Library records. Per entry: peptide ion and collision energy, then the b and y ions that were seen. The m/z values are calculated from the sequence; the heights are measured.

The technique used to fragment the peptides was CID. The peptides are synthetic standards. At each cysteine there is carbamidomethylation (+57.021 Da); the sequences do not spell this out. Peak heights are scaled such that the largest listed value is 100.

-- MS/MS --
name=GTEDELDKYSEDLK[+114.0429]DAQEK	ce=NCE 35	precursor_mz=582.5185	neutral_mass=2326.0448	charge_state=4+
# m/z  相対強度  帰属
416.712  4  y6++
473.254  8  y7++
475.251  2  y4
480.560  1  y11+++
523.258  3  y12+++
526.233  1  b9++
530.767  4  y8++
532.189  1  b5
561.600  4  y13+++
569.749  4  b10++
590.278  6  y5
595.288  1  y9++
599.295  3  y14+++
638.804  4  y10++
642.309  4  y15+++
680.652  12  y16+++
684.640  2  b17+++
691.783  1  b12++
720.336  2  y11++
723.666  100  y17+++
727.654  2  b18+++
748.325  5  b13++
760.300  1  b7
784.384  1  y12++
832.416  1  y6

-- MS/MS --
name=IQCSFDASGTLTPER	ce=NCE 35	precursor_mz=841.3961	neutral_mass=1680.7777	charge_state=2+
# m/z  相対強度  帰属
242.150  4  b2
401.214  100  y3
402.181  23  b3
489.213  2  b4
502.262  81  y4
523.759  1  y10++
597.293  2  y11++
615.346  24  y5
636.281  7  b5
716.394  16  y6
720.825  26  y13++
751.308  17  b6
773.415  50  y7
784.854  13  y14++
822.345  18  b7
860.447  53  y8
909.377  12  b8
931.484  34  y9
966.399  5  b9
1046.511  44  y10
1067.446  10  b10
1180.530  29  b11
1193.580  21  y11
1280.612  27  y12
1281.578  62  b12
1440.642  64  y13
1507.673  4  b14

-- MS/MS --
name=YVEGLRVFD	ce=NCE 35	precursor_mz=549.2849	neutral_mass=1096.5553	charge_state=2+
# m/z  相対強度  帰属
263.139  29  b2
281.113  8  y2
380.182  2  y3
392.182  9  b3
409.232  3  b7++
418.219  7  y7++
449.203  2  b4
467.753  2  y8++
482.766  25  b8++
536.283  13  y4
562.287  4  b5
649.367  9  y5
706.388  35  y6
718.388  8  b6
817.457  22  b7
835.431  100  y7
934.499  2  y8
964.525  5  b8

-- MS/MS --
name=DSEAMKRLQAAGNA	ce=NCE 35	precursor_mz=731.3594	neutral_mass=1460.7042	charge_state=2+
# m/z  相対強度  帰属
332.109  6  b3
403.146  17  b4
464.770  1  y9++
530.266  17  b9++
531.252  4  y6
534.186  4  b5
565.785  35  b10++
601.303  17  b11++
629.814  8  b12++
630.330  11  y12++
644.336  7  y7
662.281  2  b6
673.846  100  y13++
686.836  25  b13++
800.437  30  y8
818.383  11  b7
928.532  21  y9
931.467  13  b8
1059.525  40  b9
1130.562  15  b10
1201.599  3  b11
1258.621  2  b12
1259.652  2  y12

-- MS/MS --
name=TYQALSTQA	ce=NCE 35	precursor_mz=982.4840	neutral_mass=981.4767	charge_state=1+
# m/z  相対強度  帰属
393.177  2  b3
464.214  5  b4
519.277  3  y5
577.298  36  b5
590.314  6  y6
664.330  24  b6
718.373  7  y7
765.378  18  b7
893.436  100  b8

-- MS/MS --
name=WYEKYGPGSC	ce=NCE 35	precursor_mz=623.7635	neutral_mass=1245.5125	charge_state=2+
# m/z  相対強度  帰属
179.048  9  y1
266.081  54  y2
323.102  3  y3
414.190  2  b6++
462.716  6  b7++
477.176  3  y5
479.193  1  b3
491.227  5  b8++
530.724  5  y9++
534.743  10  b9++
607.287  4  b4
768.334  6  y7
770.351  2  b5
827.372  2  b6
924.425  12  b7
981.446  100  b8
1060.440  1  y9
1068.479  35  b9

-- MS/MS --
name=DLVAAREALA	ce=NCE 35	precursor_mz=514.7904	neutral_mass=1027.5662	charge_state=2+
# m/z  相対強度  帰属
203.139  5  y2
229.118  7  b2
328.187  8  b3
399.224  4  b4
400.735  6  y8++
413.725  12  b8++
457.277  5  y9++
470.261  100  b5
559.320  4  y5
626.362  2  b6
630.357  5  y6
701.394  18  y7
755.405  1  b7
800.462  7  y8
826.442  23  b8
939.526  3  b9

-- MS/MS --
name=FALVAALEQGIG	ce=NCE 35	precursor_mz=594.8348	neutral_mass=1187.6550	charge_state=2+
# m/z  相対強度  帰属
332.197  4  b3
374.203  8  y4
431.265  17  b4
502.302  17  b5
503.246  35  y5
573.340  100  b6
616.330  50  y6
686.424  38  b7
687.367  33  y7
758.404  17  y8
815.466  10  b8
857.473  6  y9
943.525  6  b9
1000.546  23  b10

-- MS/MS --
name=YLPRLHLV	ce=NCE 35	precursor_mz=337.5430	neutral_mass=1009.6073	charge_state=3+
# m/z  相対強度  帰属
231.170  2  y2
277.155  13  b2
322.200  2  b5++
368.229  100  y3
390.729  3  b6++
424.279  14  y7++
447.271  7  b7++

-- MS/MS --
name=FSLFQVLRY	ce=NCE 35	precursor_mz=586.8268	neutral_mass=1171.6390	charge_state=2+
# m/z  相対強度  帰属
182.081  4  y1
235.108  7  b2
275.671  2  y4++
338.182  39  y2
348.192  7  b3
413.235  6  y6++
451.266  34  y3
469.777  12  y7++
495.260  14  b4
496.290  100  b8++
513.293  4  y8++
550.335  27  y4
623.319  8  b5
678.393  47  y5
722.387  15  b6
825.462  41  y6
835.471  23  b7
938.546  21  y7
991.572  23  b8
1025.578  4  y8

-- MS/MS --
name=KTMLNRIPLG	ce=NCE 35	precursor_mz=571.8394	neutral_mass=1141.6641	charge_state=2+
# m/z  相対強度  帰属
189.123  2  y2
230.150  4  b2
286.176  55  y3
361.190  2  b3
399.260  9  y4
429.255  6  b7++
457.268  3  y8++
474.274  7  b4
477.781  25  b8++
507.792  3  y9++
534.323  89  b9++
555.361  14  y5
669.404  39  y6
744.419  13  b6
782.488  30  y7
857.503  100  b7
913.529  69  y8
1014.576  98  y9

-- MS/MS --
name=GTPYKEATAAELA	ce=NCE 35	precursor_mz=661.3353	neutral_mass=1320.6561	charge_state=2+
# m/z  相対強度  帰属
203.139  3  y2
332.182  4  y3
403.219  6  y4
419.193  2  b4
460.230  1  b9++
474.256  3  y5
495.748  4  b10++
547.287  2  b5
560.269  39  b11++
575.304  16  y6
582.301  100  y11++
616.812  61  b12++
632.825  4  y12++
646.341  6  y7
676.330  2  b6
747.367  12  b7
775.383  2  y8
848.415  9  b8
903.478  2  y9
919.452  12  b9
990.489  16  b10
1119.532  27  b11
1163.594  2  y11